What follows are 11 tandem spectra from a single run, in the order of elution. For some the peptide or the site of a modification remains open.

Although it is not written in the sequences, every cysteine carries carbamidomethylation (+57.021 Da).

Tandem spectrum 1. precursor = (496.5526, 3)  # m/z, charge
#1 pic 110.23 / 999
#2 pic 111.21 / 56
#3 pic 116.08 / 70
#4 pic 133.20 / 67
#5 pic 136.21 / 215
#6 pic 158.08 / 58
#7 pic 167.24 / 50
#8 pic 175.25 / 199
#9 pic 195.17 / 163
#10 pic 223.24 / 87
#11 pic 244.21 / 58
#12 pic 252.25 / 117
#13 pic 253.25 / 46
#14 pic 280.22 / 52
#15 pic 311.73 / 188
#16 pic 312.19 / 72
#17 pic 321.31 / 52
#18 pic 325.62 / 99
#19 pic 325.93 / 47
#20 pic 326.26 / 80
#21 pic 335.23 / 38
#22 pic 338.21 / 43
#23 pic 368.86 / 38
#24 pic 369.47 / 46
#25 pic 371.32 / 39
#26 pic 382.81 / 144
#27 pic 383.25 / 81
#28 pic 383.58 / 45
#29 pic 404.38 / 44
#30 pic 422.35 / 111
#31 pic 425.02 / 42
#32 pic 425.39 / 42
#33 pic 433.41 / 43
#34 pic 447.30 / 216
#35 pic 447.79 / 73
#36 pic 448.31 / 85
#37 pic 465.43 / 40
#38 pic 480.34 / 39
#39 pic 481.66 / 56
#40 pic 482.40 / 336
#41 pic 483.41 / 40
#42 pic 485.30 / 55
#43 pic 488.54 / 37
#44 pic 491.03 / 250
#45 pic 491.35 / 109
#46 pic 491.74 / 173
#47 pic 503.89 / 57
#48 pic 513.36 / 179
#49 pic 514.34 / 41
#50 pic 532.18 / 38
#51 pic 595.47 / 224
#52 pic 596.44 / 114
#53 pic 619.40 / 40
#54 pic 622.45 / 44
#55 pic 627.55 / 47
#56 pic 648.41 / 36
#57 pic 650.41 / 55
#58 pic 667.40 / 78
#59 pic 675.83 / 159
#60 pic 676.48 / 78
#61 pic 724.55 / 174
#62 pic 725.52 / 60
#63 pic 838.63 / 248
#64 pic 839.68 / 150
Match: HGGTCHNEIGSYR
ID confidence: confident, 99%
Precursor error: -0.8 ppm
Protein's organism: Mus musculus
Neutral mass: 1486.636 Da
Marked peaks: 110.23 imm H | 482.40 y4 | 491.03 precursor-H2O+++ | 838.63 y7 | 595.47 y5 | 447.30 b8++ | 136.21 imm Y | 175.25 y1 | 513.36 b5 | 724.55 y6 | 195.17 b2 | 675.83 y12++ | 839.68 y7 M+1 | 382.81 b7++ | 252.25 b3 | 596.44 y5 M+1 | 725.52 y6 M+1 | 503.89 b9++ | 650.41 b6 | 321.31 y2-NH3 | 167.24 a2 | 425.39 y3 | 514.34 b5 M+1 | 483.41 y4 M+1 | 488.54 y8++

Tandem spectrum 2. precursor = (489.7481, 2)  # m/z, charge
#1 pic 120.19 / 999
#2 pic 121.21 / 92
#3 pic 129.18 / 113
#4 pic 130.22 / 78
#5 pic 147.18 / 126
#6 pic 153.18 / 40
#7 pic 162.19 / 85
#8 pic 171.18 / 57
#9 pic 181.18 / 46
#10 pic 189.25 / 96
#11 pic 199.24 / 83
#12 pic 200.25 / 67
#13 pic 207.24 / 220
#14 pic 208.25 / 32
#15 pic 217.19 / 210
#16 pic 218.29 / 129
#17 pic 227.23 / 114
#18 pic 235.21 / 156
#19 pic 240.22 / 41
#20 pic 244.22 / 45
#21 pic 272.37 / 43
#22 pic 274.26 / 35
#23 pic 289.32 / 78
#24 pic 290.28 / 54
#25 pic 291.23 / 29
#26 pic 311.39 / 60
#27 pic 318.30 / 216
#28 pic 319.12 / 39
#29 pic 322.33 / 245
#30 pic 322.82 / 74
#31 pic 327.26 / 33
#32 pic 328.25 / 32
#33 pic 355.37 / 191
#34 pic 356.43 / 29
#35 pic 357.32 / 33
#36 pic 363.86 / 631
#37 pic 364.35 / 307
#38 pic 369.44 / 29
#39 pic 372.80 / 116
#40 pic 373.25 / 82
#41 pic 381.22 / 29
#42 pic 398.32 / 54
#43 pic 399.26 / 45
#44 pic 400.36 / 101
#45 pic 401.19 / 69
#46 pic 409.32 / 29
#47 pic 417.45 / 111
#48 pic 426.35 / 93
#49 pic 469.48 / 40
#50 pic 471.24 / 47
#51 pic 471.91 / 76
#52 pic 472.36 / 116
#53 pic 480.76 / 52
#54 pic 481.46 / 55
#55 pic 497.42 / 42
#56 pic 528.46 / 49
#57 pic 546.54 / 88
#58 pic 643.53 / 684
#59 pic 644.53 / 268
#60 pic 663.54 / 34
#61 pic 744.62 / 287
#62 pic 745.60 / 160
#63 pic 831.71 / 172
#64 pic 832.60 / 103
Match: FSTPEQAAK
ID confidence: confident, 99%
Precursor error: -0.2 ppm
Neutral mass: 977.482 Da
Marked peaks: 643.53 y6 | 363.86 y7-H2O++ | 744.62 y7 | 644.53 y6 M+1 | 322.33 y6++ | 207.24 a2 | 318.30 b3-H2O | 217.19 b2-H2O | 831.71 y8 | 745.60 y7 M+1 | 235.21 b2 | 147.18 y1 | 372.80 y7++ | 129.18 y1-H2O | 417.45 y4 | 400.36 y4-NH3 | 546.54 y5 | 289.32 y3 | 528.46 y5-H2O | 272.37 y3-NH3

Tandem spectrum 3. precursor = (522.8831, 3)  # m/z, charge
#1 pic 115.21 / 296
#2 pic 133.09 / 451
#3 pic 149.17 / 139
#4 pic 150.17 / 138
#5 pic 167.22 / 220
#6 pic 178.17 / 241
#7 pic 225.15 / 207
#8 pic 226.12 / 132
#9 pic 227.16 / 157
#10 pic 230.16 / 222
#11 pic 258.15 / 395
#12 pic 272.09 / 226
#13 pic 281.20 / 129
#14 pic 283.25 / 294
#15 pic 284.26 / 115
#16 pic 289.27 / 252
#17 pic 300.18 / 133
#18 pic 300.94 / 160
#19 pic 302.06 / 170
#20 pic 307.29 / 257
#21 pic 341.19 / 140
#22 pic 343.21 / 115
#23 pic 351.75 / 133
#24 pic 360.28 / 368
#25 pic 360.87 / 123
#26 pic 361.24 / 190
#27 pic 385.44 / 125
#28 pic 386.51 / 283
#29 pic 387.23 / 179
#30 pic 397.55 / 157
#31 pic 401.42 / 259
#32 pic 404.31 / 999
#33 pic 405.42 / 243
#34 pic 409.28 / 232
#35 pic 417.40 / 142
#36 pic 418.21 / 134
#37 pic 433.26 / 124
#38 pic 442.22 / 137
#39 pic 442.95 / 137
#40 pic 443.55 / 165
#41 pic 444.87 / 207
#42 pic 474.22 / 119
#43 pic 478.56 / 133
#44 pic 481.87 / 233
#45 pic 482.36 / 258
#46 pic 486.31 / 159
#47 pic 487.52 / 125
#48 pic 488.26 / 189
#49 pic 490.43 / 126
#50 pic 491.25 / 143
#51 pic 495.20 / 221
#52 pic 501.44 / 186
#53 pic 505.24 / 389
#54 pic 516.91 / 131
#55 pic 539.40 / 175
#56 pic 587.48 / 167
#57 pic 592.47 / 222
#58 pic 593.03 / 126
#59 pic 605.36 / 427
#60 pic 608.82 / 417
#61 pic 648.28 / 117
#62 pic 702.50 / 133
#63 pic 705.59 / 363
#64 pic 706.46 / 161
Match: CQDSNPCLSTPCK
ID confidence: confident, 99%
Precursor error: +0.1 ppm
Protein's organism: Mus musculus
Neutral mass: 1565.627 Da
Marked peaks: 404.31 y3 or b3 | 133.09 a1 | 605.36 b5 | 505.24 y4 | 705.59 y6 | 307.29 y2 | 289.27 b2 | 481.87 y8++ | 592.47 y5 | 387.23 b3-NH3 or y3-NH3 | 706.46 y6 M+1 | 491.25 b4 | 351.75 b6++ | 433.26 y7++

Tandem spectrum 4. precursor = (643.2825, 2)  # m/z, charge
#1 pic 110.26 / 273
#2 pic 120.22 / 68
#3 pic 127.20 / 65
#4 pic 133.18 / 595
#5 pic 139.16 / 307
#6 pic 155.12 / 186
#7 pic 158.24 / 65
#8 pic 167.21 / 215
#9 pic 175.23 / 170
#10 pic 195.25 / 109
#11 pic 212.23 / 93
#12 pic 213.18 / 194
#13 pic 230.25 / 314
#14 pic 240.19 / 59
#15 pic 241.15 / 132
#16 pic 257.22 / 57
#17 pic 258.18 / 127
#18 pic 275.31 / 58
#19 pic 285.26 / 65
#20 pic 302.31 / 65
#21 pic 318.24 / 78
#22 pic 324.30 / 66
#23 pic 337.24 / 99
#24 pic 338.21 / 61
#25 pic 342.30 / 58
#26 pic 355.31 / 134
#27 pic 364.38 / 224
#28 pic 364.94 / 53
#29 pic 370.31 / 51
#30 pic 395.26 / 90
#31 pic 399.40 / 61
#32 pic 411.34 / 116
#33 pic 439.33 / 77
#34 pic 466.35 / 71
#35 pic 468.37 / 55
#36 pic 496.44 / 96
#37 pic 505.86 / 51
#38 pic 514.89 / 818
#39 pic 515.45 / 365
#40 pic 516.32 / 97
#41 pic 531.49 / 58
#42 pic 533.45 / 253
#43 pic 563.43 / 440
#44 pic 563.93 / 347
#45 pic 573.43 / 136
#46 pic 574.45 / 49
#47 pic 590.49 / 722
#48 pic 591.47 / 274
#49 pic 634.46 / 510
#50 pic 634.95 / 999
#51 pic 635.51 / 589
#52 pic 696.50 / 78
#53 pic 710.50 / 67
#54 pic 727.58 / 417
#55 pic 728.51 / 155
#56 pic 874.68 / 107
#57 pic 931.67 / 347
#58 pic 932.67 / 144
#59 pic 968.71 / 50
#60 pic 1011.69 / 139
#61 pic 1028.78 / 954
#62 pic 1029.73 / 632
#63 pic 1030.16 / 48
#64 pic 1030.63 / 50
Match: CPPGFHGPTCR
ID confidence: confident, 99%
Precursor error: +1.0 ppm
Protein's organism: Mus musculus
Neutral mass: 1284.550 Da
Marked peaks: 1028.78 y9 | 514.89 y9++ | 590.49 y5 | 1029.73 y9 M+1 | 133.18 a1 | 634.46 precursor-H2O++ | 563.43 y10++ | 727.58 y6 | 931.67 y8 | 230.25 a2 | 591.47 y5 M+1 | 110.26 imm H | 533.45 y4 | 364.38 y6++ | 175.23 y1 | 728.51 y6 M+1 | 932.67 y8 M+1 | 1011.69 y9-NH3 | 573.43 y5-NH3 | 355.31 b3 | 258.18 b2 | 874.68 y7 | 337.24 b3-H2O | 696.50 b6 | 318.24 y2-NH3 | 466.35 y8++ | 120.22 imm F | 710.50 y6-NH3 | 158.24 y1-NH3 | 240.19 b2-H2O | 531.49 a5 | 574.45 y5-NH3 M+1

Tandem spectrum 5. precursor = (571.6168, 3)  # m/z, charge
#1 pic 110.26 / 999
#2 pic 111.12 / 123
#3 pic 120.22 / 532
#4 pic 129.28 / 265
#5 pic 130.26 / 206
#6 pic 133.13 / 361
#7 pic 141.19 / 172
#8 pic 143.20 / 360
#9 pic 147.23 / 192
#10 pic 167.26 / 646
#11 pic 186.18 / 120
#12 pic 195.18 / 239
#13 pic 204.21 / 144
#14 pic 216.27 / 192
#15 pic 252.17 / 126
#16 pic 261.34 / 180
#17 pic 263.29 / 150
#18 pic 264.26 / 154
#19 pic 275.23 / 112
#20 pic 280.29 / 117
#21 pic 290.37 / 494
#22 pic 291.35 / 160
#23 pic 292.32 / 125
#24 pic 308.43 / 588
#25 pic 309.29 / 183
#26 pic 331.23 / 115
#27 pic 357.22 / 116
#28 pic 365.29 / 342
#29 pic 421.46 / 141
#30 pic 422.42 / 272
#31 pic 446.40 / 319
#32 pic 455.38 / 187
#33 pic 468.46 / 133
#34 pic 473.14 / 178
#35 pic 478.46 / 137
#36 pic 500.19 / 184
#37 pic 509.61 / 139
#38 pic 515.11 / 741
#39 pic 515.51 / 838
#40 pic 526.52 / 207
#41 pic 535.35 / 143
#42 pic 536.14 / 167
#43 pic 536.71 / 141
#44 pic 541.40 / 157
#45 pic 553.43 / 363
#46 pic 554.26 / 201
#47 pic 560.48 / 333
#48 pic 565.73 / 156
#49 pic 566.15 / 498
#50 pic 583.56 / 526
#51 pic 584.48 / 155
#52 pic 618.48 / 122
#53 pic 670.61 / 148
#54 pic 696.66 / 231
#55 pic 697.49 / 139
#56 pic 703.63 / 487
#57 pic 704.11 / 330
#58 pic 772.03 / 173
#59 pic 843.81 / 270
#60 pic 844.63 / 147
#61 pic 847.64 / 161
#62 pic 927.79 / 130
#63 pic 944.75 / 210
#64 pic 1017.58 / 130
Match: no peptide assigned
Neutral mass: 1711.829 Da

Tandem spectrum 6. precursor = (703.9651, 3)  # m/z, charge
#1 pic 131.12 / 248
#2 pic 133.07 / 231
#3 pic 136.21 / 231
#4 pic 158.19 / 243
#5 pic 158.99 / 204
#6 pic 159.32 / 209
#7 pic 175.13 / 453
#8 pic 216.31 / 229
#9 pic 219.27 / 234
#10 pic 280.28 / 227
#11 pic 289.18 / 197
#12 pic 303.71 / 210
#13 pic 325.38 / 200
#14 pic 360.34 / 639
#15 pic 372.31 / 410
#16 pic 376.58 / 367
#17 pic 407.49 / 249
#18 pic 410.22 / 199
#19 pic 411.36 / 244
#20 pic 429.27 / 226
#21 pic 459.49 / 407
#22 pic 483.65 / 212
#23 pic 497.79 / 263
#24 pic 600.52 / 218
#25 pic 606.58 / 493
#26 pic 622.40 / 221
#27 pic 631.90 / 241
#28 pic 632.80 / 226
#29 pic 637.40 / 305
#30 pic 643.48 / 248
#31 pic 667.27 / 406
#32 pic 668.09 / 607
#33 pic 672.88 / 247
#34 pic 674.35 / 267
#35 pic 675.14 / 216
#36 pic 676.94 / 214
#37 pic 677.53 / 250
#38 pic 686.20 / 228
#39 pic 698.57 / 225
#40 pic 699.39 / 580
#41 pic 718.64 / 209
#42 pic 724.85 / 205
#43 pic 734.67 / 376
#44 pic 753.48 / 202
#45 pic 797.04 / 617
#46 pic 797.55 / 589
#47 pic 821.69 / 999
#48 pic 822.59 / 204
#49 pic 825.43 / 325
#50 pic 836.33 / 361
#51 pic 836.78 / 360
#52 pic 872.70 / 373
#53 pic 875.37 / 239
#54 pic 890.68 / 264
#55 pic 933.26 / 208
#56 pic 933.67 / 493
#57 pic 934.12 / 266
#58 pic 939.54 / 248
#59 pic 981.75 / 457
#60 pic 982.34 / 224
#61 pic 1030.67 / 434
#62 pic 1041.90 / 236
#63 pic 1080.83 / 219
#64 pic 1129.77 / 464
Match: DEAGSSGAGDNLADEDTRDSK
ID confidence: probable, 90%
Precursor error: +0.2 ppm
Protein's organism: Mus musculus
Neutral mass: 2108.873 Da
Marked peaks: 933.67 y19++ | 606.58 y5 | 175.13 y3++ | 982.34 b20++ | 303.71 y5++ | 718.64 y13++

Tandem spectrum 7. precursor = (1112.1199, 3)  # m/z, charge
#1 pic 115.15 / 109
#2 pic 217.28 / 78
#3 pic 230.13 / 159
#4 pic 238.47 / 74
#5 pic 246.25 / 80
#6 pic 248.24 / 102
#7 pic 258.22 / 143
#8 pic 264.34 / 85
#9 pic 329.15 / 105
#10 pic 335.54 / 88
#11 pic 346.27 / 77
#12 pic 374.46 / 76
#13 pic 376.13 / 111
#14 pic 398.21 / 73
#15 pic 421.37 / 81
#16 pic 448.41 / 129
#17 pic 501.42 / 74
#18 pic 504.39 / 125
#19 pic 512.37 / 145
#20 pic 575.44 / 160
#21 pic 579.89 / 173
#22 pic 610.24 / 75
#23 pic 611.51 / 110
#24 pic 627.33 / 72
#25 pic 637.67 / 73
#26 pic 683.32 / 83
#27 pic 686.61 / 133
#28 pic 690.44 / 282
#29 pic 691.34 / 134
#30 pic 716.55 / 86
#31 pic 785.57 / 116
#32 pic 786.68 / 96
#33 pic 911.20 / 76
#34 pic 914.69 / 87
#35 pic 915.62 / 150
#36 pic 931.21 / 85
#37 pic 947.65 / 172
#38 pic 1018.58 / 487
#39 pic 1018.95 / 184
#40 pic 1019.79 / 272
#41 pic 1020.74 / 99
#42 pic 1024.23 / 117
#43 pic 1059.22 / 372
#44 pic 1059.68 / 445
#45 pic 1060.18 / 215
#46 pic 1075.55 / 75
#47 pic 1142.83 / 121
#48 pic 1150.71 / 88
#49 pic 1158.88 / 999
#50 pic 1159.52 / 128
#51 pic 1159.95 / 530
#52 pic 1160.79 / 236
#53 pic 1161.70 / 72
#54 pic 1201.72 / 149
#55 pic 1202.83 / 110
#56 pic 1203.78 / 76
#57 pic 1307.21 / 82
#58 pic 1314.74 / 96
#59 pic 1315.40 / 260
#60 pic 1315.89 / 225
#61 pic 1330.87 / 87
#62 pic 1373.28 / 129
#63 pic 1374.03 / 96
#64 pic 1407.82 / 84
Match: SCQQADPCASNPCANGGQCLPFESSYICR
ID confidence: confident, 99%
Precursor error: +0.4 ppm
Protein's organism: Mus musculus
Neutral mass: 3333.338 Da
Marked peaks: 1158.88 y9 or y20++ | 1018.58 b9 | 690.44 b6 | 579.89 y9++ | 947.65 b8 | 575.44 b5 | 691.34 b6 M+1 | 448.41 y3 | 504.39 b4 | 785.57 y6 | 611.51 y4 | 248.24 b2 | 914.69 y7 | 716.55 y11++

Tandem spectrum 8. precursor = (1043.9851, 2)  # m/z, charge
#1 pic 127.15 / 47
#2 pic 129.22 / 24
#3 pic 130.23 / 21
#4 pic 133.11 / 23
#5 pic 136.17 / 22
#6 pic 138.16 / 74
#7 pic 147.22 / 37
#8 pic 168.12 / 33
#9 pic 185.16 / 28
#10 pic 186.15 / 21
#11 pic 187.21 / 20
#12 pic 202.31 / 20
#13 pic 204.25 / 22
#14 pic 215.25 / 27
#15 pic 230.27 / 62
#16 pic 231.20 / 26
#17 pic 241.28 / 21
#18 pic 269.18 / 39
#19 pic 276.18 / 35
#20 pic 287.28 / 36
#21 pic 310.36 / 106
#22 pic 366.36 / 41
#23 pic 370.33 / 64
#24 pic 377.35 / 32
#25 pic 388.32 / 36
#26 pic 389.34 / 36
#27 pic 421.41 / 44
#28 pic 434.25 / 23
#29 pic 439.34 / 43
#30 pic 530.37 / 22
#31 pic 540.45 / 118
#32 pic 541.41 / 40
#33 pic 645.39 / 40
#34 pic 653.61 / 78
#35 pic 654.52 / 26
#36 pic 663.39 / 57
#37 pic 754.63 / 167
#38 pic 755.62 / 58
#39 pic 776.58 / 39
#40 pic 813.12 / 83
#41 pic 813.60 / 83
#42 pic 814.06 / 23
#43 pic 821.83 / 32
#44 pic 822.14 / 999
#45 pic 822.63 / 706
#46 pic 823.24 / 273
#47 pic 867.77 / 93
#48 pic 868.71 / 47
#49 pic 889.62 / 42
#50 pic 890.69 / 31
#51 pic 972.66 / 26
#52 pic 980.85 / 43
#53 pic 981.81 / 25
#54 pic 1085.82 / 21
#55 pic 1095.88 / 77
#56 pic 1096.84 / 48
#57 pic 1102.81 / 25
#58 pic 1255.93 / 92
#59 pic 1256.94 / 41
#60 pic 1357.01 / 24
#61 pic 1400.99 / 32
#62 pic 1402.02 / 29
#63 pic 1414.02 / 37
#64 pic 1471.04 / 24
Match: unassigned
Neutral mass: 2085.956 Da

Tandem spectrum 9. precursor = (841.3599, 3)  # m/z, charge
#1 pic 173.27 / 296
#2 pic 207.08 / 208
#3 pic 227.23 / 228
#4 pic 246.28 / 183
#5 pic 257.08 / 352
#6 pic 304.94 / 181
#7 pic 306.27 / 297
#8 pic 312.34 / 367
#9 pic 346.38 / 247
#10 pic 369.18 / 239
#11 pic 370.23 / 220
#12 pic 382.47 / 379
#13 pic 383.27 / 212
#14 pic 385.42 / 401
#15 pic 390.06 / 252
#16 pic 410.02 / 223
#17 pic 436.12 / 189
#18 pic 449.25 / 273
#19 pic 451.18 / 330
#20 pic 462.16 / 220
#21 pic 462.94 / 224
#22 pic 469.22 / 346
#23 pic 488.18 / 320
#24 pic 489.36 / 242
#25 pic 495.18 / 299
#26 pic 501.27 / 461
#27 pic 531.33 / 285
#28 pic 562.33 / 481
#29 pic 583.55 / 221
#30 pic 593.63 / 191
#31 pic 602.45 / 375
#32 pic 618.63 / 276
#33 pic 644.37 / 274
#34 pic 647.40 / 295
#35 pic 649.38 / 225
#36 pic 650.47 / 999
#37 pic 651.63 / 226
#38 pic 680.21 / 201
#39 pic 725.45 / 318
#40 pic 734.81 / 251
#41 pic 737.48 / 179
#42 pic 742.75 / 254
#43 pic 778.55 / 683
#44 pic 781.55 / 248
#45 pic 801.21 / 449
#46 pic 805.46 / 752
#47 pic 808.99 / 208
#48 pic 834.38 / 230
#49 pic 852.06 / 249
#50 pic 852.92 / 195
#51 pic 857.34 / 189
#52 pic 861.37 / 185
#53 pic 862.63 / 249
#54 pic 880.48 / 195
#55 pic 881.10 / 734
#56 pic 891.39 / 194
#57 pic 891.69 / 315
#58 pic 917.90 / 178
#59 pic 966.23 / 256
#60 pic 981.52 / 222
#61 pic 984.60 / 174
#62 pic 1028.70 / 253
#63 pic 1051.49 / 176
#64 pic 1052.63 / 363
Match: CPSSTGFHIQENEESHYESQR
ID confidence: probable, 90%
Precursor error: +0.6 ppm
Protein's organism: Homo sapiens
Neutral mass: 2521.058 Da
Marked peaks: 390.06 y3 | 808.99 b14++ | 680.21 b12++ | 737.48 b7

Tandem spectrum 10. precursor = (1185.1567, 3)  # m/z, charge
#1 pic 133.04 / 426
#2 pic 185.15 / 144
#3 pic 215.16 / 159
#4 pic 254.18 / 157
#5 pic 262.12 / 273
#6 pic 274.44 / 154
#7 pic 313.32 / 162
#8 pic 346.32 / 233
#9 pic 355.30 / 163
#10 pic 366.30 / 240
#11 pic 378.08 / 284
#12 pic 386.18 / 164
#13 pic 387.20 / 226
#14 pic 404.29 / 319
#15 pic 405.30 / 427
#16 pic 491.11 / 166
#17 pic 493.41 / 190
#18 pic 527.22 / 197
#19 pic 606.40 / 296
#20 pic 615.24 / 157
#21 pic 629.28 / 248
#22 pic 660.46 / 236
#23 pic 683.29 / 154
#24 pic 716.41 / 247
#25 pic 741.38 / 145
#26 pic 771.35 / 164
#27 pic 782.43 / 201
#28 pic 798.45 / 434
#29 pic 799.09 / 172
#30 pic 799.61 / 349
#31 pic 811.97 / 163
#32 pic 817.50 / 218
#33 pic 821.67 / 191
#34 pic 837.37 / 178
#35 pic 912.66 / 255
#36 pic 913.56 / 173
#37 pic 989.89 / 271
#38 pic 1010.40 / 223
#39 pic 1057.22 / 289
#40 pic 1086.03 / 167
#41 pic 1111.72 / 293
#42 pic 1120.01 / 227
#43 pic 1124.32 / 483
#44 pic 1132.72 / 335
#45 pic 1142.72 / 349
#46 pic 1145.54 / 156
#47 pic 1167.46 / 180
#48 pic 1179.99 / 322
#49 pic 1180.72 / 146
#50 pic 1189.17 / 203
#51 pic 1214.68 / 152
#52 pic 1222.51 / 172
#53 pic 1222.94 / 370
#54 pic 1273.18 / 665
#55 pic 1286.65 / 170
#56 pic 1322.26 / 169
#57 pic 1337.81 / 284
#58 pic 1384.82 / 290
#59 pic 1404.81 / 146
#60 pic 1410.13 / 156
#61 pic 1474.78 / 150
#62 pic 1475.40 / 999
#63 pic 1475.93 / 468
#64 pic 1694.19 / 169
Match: AICTCPSGYTGPACSQDVDECALGANPCEHAGK
ID confidence: possible, 60%
Neutral mass: 3552.448 Da
Marked peaks: 798.45 y7 | 606.40 b5 | 1111.72 b10 | 1384.82 y13 | 912.66 y8 | 1010.40 b9 | 913.56 y8 M+1 | 1222.51 y23++ | 615.24 y17+++ | 1474.78 y28++ | 185.15 b2

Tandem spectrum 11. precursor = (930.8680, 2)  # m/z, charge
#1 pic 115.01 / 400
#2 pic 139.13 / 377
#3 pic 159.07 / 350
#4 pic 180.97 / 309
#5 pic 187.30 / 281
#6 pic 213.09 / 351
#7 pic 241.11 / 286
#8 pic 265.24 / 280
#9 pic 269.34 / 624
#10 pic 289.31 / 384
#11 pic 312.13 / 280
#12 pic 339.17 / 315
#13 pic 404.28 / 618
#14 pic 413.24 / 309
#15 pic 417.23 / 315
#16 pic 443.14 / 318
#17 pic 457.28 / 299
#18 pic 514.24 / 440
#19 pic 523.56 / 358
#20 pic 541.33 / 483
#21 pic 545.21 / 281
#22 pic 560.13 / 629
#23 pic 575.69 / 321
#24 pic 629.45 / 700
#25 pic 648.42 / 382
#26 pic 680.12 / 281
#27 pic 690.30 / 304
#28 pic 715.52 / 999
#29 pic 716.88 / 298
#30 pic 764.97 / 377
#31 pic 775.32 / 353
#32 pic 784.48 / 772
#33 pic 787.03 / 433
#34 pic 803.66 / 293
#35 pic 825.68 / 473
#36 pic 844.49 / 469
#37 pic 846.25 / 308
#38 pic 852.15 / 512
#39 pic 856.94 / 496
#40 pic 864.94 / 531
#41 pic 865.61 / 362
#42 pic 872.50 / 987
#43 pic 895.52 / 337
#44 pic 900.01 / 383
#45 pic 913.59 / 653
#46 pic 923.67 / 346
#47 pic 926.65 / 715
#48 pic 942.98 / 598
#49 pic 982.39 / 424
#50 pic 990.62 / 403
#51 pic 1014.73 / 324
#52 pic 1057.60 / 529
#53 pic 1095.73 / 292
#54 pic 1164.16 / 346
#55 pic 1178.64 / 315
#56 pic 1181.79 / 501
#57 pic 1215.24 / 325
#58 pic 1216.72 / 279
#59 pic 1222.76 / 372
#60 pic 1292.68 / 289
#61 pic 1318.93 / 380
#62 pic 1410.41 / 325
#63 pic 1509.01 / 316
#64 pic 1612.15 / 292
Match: unknown
Neutral mass: 1859.721 Da

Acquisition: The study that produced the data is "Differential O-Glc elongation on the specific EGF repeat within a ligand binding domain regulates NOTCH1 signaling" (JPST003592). Organisms in this study: Homo sapiens and Mus musculus. Purified NOTCH extracellular EGF-repeat protein digested with protease (likely trypsin); glycopeptides analysed by nano-LC-MS/MS on an Orbitrap Fusion. The digest was prepared with trypsin. Instrument: Orbitrap Fusion, HCD. Fragments were measured at unit resolution, so match them within 0.5 m/z.